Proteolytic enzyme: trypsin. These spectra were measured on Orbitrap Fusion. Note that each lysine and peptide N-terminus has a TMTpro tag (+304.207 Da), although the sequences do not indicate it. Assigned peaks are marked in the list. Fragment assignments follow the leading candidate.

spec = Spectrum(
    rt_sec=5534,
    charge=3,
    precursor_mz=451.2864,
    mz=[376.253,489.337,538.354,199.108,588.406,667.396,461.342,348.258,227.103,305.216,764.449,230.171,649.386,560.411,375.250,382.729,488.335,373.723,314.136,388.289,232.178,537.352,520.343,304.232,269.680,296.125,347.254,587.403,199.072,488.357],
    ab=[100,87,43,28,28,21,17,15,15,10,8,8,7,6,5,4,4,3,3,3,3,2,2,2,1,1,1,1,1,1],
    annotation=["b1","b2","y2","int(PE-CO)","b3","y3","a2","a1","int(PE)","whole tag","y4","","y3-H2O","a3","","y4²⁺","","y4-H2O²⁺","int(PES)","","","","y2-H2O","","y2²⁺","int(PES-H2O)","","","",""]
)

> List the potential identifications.
AIVPESK
Assignment confidence: 95%
Not ruled out: none

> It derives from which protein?
Phospholipid phosphatase 3 (Plpp3, Q99JY8), residues 9 to 15.